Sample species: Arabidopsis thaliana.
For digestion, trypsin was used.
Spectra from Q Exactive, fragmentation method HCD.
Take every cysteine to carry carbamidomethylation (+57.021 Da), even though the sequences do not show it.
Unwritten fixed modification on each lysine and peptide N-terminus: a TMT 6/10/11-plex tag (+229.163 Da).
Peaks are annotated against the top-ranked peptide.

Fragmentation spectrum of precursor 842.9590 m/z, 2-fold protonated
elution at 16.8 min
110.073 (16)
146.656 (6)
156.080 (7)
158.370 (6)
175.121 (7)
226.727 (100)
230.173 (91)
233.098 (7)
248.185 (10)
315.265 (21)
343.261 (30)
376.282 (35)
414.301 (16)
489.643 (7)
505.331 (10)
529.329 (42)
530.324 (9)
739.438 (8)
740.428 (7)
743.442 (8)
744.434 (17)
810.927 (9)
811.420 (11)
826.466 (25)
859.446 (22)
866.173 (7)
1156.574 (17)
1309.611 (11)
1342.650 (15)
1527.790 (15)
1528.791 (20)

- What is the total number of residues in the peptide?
  A total of 11 residues.

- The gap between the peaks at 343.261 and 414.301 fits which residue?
  The separation is 71.040, consistent with alanine (A) at residue mass 71.037.

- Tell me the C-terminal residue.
  K, that is, lysine.

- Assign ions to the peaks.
  230.173  intact tag
315.265  a1+
343.261  b1+
376.282  y1+
414.301  b2+
505.331  y2+
529.329  b3+
530.324  b3+ M+1
739.438  y4+
740.428  y4+ M+1
744.434  b5+
826.466  y5+
859.446  b6+
1156.574  y8+
1309.611  b10+
1342.650  y10+

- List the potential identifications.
  IADSQDSSFEK (near certain, 99%)

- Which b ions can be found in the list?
  b1, b2, b3, b5, b6 and b10.

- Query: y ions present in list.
  y1, y2, y4, y5, y8 and y10.